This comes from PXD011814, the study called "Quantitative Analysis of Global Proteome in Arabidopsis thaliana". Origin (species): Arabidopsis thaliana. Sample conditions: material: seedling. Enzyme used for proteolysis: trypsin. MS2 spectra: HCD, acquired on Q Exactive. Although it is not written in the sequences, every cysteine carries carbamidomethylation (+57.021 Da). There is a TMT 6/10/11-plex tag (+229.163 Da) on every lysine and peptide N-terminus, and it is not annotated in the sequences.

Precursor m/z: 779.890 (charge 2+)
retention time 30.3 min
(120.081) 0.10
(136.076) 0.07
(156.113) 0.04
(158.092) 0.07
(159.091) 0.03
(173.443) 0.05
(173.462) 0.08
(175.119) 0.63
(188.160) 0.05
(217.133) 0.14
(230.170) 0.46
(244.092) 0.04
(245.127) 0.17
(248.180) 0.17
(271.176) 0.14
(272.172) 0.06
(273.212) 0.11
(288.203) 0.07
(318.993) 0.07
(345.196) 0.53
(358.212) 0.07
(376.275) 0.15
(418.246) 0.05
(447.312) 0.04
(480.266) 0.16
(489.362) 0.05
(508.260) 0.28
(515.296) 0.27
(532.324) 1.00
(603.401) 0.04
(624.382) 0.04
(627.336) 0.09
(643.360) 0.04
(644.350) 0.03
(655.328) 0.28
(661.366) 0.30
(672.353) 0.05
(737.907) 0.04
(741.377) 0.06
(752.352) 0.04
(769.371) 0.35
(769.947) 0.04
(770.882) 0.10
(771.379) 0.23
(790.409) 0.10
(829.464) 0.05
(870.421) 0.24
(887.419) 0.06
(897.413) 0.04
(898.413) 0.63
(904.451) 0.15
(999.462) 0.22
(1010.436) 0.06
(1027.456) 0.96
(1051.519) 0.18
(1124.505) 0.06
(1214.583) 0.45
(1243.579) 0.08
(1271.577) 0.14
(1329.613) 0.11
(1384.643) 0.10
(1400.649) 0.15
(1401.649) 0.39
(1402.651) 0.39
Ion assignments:
175.119 → y1
288.203 → y2
532.324 → y4
661.366 → y5
790.409 → y6
904.451 → y7
1051.519 → y8
1214.583 → y9
345.196 → b1
508.260 → b2
655.328 → b3
769.371 → b4
898.413 → b5
1027.456 → b6
1124.505 → b7
1271.577 → b8
158.092 → y1-NH3
271.176 → y2-NH3
418.246 → y3-NH3
515.296 → y4-NH3
643.360 → y5-H2O
887.419 → y7-NH3
1010.436 → b6-NH3
480.266 → a2
627.336 → a3
741.377 → a4
870.421 → a5
999.462 → a6
1243.579 → a8
770.882 → precursor-H2O 2+
771.379 → precursor-NH3 2+
217.133 → PF-CO internal
244.092 → NE internal
245.127 → PF internal
358.212 → PFL internal
120.081 → imm. F
136.076 → imm. Y
230.170 → cleaved tag
Assignment: DYFNEEPFLR (0.99)
Elemental formula: C70[13C]4H104N15[15N]O21; Monoisotopic mass: 1557.7666 Da; Observed mass: 1557.765 Da; Residues the ladder does not order: none